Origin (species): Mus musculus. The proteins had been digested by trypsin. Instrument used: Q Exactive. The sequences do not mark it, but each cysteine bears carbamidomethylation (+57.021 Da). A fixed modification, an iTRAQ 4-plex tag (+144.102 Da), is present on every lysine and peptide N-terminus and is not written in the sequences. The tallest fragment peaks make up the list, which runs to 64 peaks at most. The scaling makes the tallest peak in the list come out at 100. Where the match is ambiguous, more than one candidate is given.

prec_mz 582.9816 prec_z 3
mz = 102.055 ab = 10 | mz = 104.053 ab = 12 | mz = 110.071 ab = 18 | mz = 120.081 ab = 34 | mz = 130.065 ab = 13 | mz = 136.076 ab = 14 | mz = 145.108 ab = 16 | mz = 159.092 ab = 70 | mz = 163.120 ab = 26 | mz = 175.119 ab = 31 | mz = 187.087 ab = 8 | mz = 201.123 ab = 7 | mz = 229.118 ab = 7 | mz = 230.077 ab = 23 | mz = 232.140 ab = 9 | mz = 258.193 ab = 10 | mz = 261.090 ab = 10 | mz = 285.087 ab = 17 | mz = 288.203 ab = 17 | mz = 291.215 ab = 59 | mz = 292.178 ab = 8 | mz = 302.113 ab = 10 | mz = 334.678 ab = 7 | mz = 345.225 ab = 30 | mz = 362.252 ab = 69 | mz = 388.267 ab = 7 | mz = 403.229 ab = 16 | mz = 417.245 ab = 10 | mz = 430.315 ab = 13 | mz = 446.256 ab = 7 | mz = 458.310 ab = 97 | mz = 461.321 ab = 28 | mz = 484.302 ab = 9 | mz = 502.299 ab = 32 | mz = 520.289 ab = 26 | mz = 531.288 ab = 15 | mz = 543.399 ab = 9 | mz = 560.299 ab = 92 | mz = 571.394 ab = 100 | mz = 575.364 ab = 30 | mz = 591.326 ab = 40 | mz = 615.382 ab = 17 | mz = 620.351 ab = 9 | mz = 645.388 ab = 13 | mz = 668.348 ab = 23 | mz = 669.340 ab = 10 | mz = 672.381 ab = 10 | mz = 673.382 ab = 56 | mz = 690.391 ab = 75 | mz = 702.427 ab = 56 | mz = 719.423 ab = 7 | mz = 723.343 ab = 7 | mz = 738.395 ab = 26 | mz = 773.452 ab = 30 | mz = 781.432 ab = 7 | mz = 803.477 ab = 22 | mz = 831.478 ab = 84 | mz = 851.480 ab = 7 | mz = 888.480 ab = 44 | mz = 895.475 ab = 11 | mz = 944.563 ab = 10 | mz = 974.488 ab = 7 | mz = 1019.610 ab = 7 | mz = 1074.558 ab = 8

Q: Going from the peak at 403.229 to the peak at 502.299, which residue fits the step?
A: The gap amounts to 99.070; the matching residue is valine (V) at residue mass 99.068.

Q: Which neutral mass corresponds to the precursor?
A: Applying (m/z − 1.00728) × 3 yields 1745.923 Da.

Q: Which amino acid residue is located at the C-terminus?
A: Arginine, symbol R.

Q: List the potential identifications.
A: IMGNIWDASLVVER 0.99

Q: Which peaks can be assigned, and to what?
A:
175.119 → y1+ +R
403.229 → y3+ +VE
502.299 → y4+ +V
615.382 → y5+ +L
773.452 → y7+ +AS
888.480 → y8+ +D
1074.558 → y9+ +W
258.193 → b1+ +I
446.256 → b3+ +MG
560.299 → b4+ +N
673.382 → b5+ +I
974.488 → b7+ +WD
645.388 → a5+
102.055 → imm(E)
104.053 → imm(M)
159.092 → imm(W)
145.108 → cleaved tag

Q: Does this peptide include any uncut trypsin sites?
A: It has none.

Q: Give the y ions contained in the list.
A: y1, y3, y4, y5, y7, y8 and y9.